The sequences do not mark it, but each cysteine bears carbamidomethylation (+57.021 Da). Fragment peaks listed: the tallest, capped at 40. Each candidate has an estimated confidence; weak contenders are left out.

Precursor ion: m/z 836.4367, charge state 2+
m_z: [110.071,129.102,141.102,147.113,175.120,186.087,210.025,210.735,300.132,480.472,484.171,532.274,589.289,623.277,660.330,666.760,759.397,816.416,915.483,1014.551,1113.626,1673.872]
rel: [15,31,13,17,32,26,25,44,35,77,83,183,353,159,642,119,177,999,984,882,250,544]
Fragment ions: y1 (147.113) | y6 (532.274) | y7 (589.289) | y8 (660.330) | y9 (759.397) | y10 (816.416) | y11 (915.483) | y12 (1014.551) | y13 (1113.626) | b2 (186.087) | b3 (300.132) | y1-H2O (129.102)
ID: ANNTGTVVVGVAGPSGSGK
Certainty: confident, 99%
Modified residues: none; Theoretical neutral mass: 1670.8588 Da; Bond coverage: 11 of 18; Protein's organism: Chlamydomonas reinhardtii; Measured neutral mass: 1670.859 Da

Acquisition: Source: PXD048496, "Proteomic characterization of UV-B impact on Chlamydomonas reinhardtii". The material is from Chlamydomonas reinhardtii. Conditions of this sample: material: cells, membrane-enriched pellet; treatment: UV-B; time: 16 h; medium: High Salt Medium. Peptides were generated by digestion with trypsin. MS/MS acquired on Q Exactive HF.